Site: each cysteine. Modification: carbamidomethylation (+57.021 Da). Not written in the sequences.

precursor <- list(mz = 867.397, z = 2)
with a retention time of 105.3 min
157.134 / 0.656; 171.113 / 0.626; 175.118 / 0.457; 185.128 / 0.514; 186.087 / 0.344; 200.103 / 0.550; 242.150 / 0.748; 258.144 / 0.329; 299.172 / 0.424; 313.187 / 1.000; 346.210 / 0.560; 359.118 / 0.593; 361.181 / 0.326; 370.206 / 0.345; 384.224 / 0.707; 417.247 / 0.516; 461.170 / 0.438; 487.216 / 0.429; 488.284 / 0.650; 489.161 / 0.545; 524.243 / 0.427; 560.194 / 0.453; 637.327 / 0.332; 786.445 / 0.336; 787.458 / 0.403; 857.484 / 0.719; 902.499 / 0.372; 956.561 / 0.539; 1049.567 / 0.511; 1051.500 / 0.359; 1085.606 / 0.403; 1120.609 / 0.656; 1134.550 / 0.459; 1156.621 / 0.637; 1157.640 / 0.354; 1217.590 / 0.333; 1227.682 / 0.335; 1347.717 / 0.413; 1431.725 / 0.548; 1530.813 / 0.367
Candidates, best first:
1. AVAFM(+15.99)M(+15.99)DDALLYGER (99%)
PTMs: oxidation on M5 and oxidation on M6
Calculated mass: 1732.7800 Da
Intensity explained: 17%
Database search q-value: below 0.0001
Protein match: Glutamate and aspartate transporter subunit periplasmic-binding component of ABC superfamily (gltI, Q1LRE1)
Residues: 196-210
Species: Cupriavidus metallidurans
Order not shown by the fragments: A1-V2, F4-M6, D7-L10, G13-E14
Fragment ions:
157.134 / 0.656 <?>; 171.113 / 0.626 <b2>; 175.118 / 0.457 <y1>; 185.128 / 0.514 <?>; 186.087 / 0.344 <?>; 200.103 / 0.550 <?>; 242.150 / 0.748 <b3>; 258.144 / 0.329 <?>; 299.172 / 0.424 <?>; 313.187 / 1.000 <?>; 346.210 / 0.560 <?>; 359.118 / 0.593 <?>; 361.181 / 0.326 <y3>; 370.206 / 0.345 <?>; 384.224 / 0.707 <?>; 417.247 / 0.516 <?>; 461.170 / 0.438 <?>; 487.216 / 0.429 <?>; 488.284 / 0.650 <?>; 489.161 / 0.545 <?>; 524.243 / 0.427 <y4>; 560.194 / 0.453 <?>; 637.327 / 0.332 <y5>; 786.445 / 0.336 <?>; 787.458 / 0.403 <?>; 857.484 / 0.719 <?>; 902.499 / 0.372 <?>; 956.561 / 0.539 <?>; 1049.567 / 0.511 <?>; 1051.500 / 0.359 <y9>; 1085.606 / 0.403 <?>; 1120.609 / 0.656 <?>; 1134.550 / 0.459 <?>; 1156.621 / 0.637 <?>; 1157.640 / 0.354 <?>; 1217.590 / 0.333 <?>; 1227.682 / 0.335 <?>; 1347.717 / 0.413 <?>; 1431.725 / 0.548 <?>; 1530.813 / 0.367 <?>
Probable co-eluting peptide: QDDFAAEVAAQVAAAQK (2+, m/z 866.93): 359.118 = b3, 488.284 = y5, 786.445 = y8, 857.484 = y9, 1156.621 = y12

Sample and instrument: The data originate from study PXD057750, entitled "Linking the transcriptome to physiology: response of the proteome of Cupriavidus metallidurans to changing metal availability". Source species: Cupriavidus metallidurans CH34. The sample: medium: Tris-buffered mineral salt medium with sodium gluconate. The digestion used trypsin. Fragmentation by HCD; spectra measured on Orbitrap Exploris 480.